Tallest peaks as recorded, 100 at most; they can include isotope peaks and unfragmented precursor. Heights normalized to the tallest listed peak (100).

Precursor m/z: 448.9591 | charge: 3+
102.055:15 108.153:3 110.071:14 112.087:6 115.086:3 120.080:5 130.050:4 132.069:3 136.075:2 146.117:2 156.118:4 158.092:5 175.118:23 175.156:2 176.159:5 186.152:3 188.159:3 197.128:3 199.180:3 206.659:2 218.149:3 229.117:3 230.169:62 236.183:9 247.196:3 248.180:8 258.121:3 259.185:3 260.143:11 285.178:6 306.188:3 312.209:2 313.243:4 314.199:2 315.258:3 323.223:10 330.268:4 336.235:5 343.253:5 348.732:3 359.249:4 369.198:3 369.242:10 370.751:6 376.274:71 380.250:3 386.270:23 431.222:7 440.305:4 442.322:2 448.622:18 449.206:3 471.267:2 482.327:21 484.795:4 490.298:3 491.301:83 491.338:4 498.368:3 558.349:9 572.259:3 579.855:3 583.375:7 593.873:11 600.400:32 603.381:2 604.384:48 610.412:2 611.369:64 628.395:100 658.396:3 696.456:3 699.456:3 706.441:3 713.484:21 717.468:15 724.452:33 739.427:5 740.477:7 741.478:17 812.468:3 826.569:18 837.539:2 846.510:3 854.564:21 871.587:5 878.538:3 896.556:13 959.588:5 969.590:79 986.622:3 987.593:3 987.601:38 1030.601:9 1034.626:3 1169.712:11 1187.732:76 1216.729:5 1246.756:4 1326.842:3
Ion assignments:
376.274,y1 +K(+229.16)
491.301,y2 +D
604.384,y3 +L
717.468,y4 +I
846.510,y5 +E
959.588,y6 +L
386.270,b1 +(+229.16)-R
628.395,b3 +LE
741.478,b4 +I
854.564,b5 +L
969.590,b6 +D
359.249,y1-NH3
699.456,y4-H2O
482.327,b2-NH3
611.369,b3-NH3
306.188,b3-NH3^2
724.452,b4-NH3
837.539,b5-NH3
600.400,a3
713.484,a4
826.569,a5
229.117,internal LD
102.055,immonium E
112.087,immonium R-NH3
230.169,intact tag
Putative peptide: (+229.16)-RLEILDK(+229.16)
Probability: 0.35
Alternative assignments: (+229.16)-RLEIIDK(+229.16) (0.30); (+229.16)-RLELLDK(+229.16) (0.30)
I/L variants: identical fragment masses.
Measured neutral mass: 1343.855 Da

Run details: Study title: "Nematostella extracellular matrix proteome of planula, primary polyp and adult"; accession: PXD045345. Sample species: Nematostella vectensis. Conditions of this sample: material: decellularized mesoglea (extracellular matrix). The protease used was trypsin. Spectra were acquired on Q Exactive.